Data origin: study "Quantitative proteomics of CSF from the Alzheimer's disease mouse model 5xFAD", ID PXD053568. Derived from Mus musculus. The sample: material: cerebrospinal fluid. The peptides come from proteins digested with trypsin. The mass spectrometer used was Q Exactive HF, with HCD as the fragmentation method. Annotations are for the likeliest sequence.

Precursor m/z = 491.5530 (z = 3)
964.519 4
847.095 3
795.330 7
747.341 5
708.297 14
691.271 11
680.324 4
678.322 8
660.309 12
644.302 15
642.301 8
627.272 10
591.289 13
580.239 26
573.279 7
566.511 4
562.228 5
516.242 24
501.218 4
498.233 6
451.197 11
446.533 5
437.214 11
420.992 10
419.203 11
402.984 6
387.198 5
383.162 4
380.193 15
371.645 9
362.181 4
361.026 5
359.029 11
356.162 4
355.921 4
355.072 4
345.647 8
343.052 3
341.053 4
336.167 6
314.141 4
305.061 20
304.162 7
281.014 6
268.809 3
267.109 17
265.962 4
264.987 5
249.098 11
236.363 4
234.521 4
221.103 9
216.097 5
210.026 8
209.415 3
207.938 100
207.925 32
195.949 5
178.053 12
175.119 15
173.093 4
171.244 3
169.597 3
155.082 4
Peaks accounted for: 175.119 -> y1 | 304.162 -> y2 | 451.197 -> y3 | 580.239 -> y4 | 708.297 -> y5 | 795.330 -> y6 | 267.109 -> b2 | 380.193 -> b3 | 437.214 -> b4 | 591.289 -> b6 | 678.322 -> b7 | 387.198 -> y3-CH4SO | 516.242 -> y4-CH4SO | 562.228 -> y4-H2O | 644.302 -> y5-CH4SO | 691.271 -> y5-NH3 | 345.647 -> y5-H2O^2 | 249.098 -> b2-H2O | 362.181 -> b3-H2O | 419.203 -> b4-H2O | 573.279 -> b6-H2O | 660.309 -> b7-H2O | 747.341 -> b8-H2O
Matches:
1. EHLGPGSSQEM(+15.99)ER, almost certain, 99%
PTMs: oxidation on M11; Monoisotopic mass: 1471.6362 Da; Mass error: +0.7 ppm; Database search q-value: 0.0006; Source protein: Secretogranin-2 (Scg2, Q03517); Protein positions: 549-561; Protein's organism: Mus musculus; Neutral mass: 1471.637 Da; Stretches of unproven order: E1-H2, P5-G6